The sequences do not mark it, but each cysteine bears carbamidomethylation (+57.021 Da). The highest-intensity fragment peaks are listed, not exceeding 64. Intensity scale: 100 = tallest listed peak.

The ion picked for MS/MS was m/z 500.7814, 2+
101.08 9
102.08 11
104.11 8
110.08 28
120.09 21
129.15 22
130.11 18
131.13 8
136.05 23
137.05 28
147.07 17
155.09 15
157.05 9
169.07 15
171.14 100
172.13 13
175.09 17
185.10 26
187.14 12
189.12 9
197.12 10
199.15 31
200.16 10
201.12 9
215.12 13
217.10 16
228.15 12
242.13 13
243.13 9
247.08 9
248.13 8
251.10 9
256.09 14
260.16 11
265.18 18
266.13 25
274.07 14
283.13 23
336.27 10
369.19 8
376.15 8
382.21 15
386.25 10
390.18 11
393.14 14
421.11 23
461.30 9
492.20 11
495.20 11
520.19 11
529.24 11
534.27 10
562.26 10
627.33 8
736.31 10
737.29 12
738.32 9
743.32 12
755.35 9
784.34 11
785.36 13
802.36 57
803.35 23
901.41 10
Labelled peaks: 155.09 y1, 283.13 y2, 382.21 y3, 529.24 y4, 802.36 y7, 901.41 y8, 199.15 b2, 256.09 b3, 137.05 y1-H2O, 266.13 y2-NH3, 784.34 y7-H2O, 785.36 y7-NH3, 171.14 a2, 228.15 a3, 265.18 y4 2+ or y2-H2O, 120.09 Imm-F, 803.35 y7 isotope
Proposed sequence: VVGSEFVQK[Label:13C(6)15N(2)]
Assignment confidence: 0.99
Mods: a heavy SILAC label on K9
Elemental formula: C39[13C]6H73N9[15N]2O14
Theoretical neutral mass: 999.5480 Da
Error: +0.2 ppm
Matched intensity: 42%
Backbone bonds with an ion: 7 of 8
Protein: 26S proteasome regulatory subunit 6B (PSMC4, P43686)
Location: 230-238
Protein's organism: Homo sapiens
Measured neutral mass: 999.548 Da

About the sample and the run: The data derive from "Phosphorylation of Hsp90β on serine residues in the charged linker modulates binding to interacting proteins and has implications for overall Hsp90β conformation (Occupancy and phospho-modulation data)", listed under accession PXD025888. The sample originates from Homo sapiens. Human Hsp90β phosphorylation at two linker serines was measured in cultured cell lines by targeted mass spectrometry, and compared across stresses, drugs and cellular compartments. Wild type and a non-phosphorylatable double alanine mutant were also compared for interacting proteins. The instrument used was Orbitrap Fusion. MS2 resolution: low (0.5 m/z tolerance).